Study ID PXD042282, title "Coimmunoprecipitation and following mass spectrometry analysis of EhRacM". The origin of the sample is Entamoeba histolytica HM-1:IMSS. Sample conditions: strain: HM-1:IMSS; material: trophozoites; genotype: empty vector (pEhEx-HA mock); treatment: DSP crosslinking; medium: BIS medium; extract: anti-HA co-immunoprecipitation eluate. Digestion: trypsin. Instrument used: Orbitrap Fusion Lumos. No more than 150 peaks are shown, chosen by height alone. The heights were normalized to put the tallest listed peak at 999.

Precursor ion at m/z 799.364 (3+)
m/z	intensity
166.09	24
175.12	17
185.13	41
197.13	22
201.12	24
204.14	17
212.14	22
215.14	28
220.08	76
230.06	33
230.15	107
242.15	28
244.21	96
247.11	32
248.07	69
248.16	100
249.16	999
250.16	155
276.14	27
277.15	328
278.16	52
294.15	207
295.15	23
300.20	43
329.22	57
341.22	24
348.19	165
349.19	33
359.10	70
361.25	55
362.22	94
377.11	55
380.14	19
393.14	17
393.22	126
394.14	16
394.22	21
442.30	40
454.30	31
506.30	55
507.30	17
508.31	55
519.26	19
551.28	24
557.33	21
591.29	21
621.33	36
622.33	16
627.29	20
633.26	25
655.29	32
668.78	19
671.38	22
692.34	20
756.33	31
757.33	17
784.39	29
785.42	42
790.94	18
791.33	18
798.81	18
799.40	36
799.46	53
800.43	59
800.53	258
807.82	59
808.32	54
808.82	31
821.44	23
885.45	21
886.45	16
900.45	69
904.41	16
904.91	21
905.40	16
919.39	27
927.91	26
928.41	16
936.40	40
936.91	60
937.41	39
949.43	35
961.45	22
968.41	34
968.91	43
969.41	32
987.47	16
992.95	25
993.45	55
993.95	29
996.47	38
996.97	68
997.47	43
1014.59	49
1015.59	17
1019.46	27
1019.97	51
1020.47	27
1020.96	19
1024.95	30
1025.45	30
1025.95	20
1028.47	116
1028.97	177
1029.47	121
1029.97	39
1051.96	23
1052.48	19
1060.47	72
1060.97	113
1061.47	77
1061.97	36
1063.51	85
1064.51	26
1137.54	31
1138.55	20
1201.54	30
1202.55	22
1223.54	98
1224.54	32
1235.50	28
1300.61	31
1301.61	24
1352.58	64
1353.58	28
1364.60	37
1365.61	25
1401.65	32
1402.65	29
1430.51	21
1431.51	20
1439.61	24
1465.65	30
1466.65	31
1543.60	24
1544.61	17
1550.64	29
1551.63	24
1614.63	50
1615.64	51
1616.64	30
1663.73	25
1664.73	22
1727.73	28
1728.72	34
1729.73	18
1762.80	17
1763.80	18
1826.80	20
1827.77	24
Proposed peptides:
#1 YIALGM[+15.9949]EHTYSNDTYDIVM[+15.9949]K	confident, 99%
Theoretical neutral mass: 2395.0712 Da | Explained intensity: 56% | Source protein: Alcohol dehydrogenase, putative (EHI_088020, C4M6R1) | Taxon: Entamoeba histolytica | Order not fixed by the main ion series: Y1-I2, G5-H8, S11-D13, M19-K20
Peaks accounted for:
| m/z | ion |
|---|---|
| 230.15 | y2-CH4SO+ |
| 242.15 | ALG internal |
| 249.16 | a2+ |
| 250.16 | a2+ isotope |
| 276.14 | y2-H2O+ |
| 277.15 | b2+ |
| 278.16 | b2+ isotope |
| 294.15 | y2+ |
| 295.15 | y2+ isotope |
| 329.22 | y3-CH4SO+ |
| 348.19 | b3+ |
| 349.19 | b3+ isotope |
| 380.14 | DTY internal |
| 393.22 | y3+ |
| 394.22 | y3+ isotope |
| 442.30 | y4-CH4SO+ |
| 506.30 | y4+ |
| 507.30 | y4+ isotope |
| 557.33 | y5-CH4SO+ |
| 621.33 | y5+ |
| 622.33 | y5+ isotope |
| 756.33 | b13++ |
| 784.39 | y6+ |
| 821.44 | y7-CH4SO+ |
| 885.45 | y7+ |
| 886.45 | y7+ isotope |
| 936.40 | y16-CH4SO++ |
| 936.91 | y16-CH4SO++ isotope |
| 937.41 | y16-CH4SO++ 2nd isotope |
| 968.41 | y16++ |
| 968.91 | y16++ isotope |
| 969.41 | y16++ 2nd isotope |
| 992.95 | y17-CH4SO++ |
| 993.45 | y17-CH4SO++ isotope |
| 993.95 | y17-CH4SO++ 2nd isotope |
| 1024.95 | y17++ |
| 1025.45 | y17++ isotope |
| 1025.95 | y17++ 2nd isotope |
| 1028.47 | y18-CH4SO++ |
| 1028.97 | y18-CH4SO++ isotope |
| 1029.47 | y18-CH4SO++ 2nd isotope |
| 1029.97 | y18-CH4SO++ 3rd isotope |
| 1051.96 | b18++ |
| 1060.47 | y18++ |
| 1060.97 | y18++ isotope |
| 1061.47 | y18++ 2nd isotope |
| 1061.97 | y18++ 3rd isotope |
| 1137.54 | y10-CH4SO+ |
| 1138.55 | y10-CH4SO+ isotope |
| 1201.54 | y10+ |
| 1202.55 | y10+ isotope |
| 1300.61 | y11-CH4SO+ |
| 1301.61 | y11-CH4SO+ isotope |
| 1364.60 | y11+ |
| 1365.61 | y11+ isotope |
| 1401.65 | y12-CH4SO+ |
| 1402.65 | y12-CH4SO+ isotope |
| 1465.65 | y12+ |
| 1466.65 | y12+ isotope |
| 1826.80 | b16-CH4SO+ |
Another precursor seems to contribute: C[+57.0215]SEC[+57.0215]YDNYFITK, 2+, precursor 800.33. Ions: b2+ 248.07, y2+ 248.16, y3+ 361.25, b3+ 377.11, y4+ 508.31, y5+ 671.38, y6+ 785.42, y7+ 900.45, y8+ 1063.51, y9+ 1223.54, y10+ 1352.58, y11+ 1439.61